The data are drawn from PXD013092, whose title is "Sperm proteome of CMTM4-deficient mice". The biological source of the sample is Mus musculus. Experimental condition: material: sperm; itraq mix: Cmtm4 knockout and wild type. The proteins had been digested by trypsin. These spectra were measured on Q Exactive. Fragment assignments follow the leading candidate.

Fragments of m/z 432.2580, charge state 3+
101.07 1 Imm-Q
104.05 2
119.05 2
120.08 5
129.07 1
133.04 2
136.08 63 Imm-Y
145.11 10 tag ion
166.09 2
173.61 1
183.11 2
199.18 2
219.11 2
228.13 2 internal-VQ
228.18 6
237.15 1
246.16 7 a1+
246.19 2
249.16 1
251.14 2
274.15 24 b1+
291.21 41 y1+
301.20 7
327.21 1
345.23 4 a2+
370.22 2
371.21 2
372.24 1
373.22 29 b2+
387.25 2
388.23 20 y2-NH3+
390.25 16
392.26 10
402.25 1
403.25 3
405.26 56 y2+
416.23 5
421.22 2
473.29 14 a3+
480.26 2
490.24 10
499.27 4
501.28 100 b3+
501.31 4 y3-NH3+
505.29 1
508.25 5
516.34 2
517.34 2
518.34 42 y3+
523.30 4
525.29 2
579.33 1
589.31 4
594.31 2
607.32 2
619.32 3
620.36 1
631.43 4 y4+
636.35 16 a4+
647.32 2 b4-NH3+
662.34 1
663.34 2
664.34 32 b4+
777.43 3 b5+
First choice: [+144.1021]-EVQYLLNK[+144.1021] (99%)
Modified residues: an iTRAQ 4-plex tag on the N-terminus and an iTRAQ 4-plex tag on K8
Elemental formula: C54[13C]6H99N13[15N]2O16
Calculated mass: 1293.7536 Da
Error: -1.1 ppm
Matched intensity: 78%
Cleavages seen: 7 of 7
From protein: Hypoxia up-regulated protein 1 (Hyou1, Q9JKR6)
Order not fixed by the main ion series: none